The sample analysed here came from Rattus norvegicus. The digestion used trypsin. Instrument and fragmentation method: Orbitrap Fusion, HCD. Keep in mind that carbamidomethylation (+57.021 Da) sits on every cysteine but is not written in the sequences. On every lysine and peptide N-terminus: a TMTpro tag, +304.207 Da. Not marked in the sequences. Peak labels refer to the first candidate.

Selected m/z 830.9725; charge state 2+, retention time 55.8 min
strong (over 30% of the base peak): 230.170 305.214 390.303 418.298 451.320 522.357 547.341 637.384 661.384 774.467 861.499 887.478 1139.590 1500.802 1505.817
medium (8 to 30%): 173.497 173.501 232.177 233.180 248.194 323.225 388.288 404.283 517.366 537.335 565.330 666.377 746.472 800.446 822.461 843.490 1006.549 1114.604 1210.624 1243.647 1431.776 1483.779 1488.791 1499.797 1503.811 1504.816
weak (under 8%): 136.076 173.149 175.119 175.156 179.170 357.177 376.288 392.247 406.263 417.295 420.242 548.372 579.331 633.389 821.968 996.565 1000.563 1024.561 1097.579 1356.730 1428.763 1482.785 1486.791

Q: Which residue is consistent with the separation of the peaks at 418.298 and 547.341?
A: The interval measures 129.043 and matches glutamate (E), residue mass 129.043.

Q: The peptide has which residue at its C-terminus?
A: Lysine (K).

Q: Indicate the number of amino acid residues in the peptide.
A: Its length is 9 residues.

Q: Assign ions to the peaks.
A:
imm Y	136.08
tag ion	305.21
int ENL	357.18
a1	390.30
b1	418.30
y1	451.32
y2	522.36
b2	547.34
a3	633.39
y3	637.38
b3	661.38
a4	746.47
b4	774.47
y4	800.45
p-H2O 2+	821.97
p-NH3 2+	822.46
b5-H2O	843.49
b5	861.50
y5	887.48
a6	996.57
y6	1000.56
b6-H2O	1006.55
b6	1024.56
y7-NH3	1097.58
y7	1114.60
b7	1139.59
b8	1210.62
y8	1243.65

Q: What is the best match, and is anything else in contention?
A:
#1 IENLSYDAK (99%)